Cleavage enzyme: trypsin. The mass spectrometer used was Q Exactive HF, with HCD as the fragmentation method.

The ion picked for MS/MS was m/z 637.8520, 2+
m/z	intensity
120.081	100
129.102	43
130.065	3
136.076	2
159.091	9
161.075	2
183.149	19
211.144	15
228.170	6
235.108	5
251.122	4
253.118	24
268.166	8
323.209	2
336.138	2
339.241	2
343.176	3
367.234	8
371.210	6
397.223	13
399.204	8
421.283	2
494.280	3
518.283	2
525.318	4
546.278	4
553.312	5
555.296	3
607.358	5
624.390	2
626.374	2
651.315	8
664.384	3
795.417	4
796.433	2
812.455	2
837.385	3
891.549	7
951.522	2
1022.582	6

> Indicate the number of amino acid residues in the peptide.
11 amino acid residues.

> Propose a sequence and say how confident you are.
  VKPIWPIGMFS (0.99)

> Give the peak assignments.
120.081 [imm(F)] | 159.091 [imm(W)] | 211.144 [b2-NH3] | 228.170 [b2] | 235.108 [y2-H2O] | 253.118 [y2] | 268.166 [internal-PIG] | 336.138 [internal-GMF] | 339.241 [internal-KPI] | 397.223 [internal-PIW] | 399.204 [internal-PIGM] | 421.283 [b4-NH3] | 525.318 [internal-KPIW] | 607.358 [b5-NH3] | 624.390 [b5] | 651.315 [y6] | 664.384 [internal-PIWPIG] | 891.549 [b8] | 1022.582 [b9]